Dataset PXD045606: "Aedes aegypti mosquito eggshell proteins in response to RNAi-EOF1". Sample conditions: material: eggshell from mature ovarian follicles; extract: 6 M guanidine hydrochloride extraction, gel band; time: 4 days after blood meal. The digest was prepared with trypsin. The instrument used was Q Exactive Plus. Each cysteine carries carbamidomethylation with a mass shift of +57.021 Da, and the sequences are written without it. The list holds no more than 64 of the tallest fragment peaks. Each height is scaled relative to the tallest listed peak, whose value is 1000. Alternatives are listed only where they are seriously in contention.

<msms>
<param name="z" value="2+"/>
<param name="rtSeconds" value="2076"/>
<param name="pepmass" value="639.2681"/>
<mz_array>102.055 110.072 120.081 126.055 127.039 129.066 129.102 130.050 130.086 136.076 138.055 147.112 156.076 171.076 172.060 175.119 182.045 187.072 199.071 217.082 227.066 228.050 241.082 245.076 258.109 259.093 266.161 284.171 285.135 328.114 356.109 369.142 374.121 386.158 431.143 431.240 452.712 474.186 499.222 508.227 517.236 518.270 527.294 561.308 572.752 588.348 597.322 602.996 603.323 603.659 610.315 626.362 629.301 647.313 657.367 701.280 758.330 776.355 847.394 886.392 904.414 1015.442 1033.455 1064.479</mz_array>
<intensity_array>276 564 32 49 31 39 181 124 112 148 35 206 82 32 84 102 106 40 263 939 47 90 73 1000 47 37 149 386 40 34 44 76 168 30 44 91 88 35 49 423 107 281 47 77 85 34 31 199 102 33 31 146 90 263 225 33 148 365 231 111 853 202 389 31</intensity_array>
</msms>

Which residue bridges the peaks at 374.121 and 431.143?
Observed difference: 57.022. Matching residue: glycine (G). Residue mass: 57.021.

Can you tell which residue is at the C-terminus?
K = lysine.

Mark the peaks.
102.055 is immonium E | 110.072 is immonium H | 120.081 is immonium F | 129.066 is GA internal | 129.102 is y1-H2O | 130.086 is y1-NH3 | 147.112 is y1 | 187.072 is EG internal | 217.082 is a2 | 227.066 is b2-H2O | 241.082 is EE-H2O internal | 245.076 is b2 | 258.109 is EGA internal | 259.093 is EE internal | 266.161 is y2-H2O | 284.171 is y2 | 285.135 is FH internal | 356.109 is b3-H2O | 374.121 is b3 | 431.143 is b4 | 431.240 is y3 | 452.712 is y8²⁺ | 508.227 is y9-H2O²⁺ | 517.236 is y9²⁺ | 518.270 is y4 | 572.752 is y10-H2O²⁺ | 629.301 is y5-H2O | 647.313 is y5 | 776.355 is y6 | 847.394 is y7 | 904.414 is y8 | 1015.442 is y9-H2O | 1033.455 is y9

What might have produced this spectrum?
DEEGAEESFHK
Assignment confidence: almost certain, 99%
Alternative assignments: none

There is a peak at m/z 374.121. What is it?
m/z 374.121: b3, the first 3 residues (DEE), charge 1+.

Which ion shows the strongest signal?
The m/z 245.076 peak is b2, meaning the first 2 residues (DE), charge 1+.

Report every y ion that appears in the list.
y1, y2, y3, y4, y5, y6, y7, y8 and y9.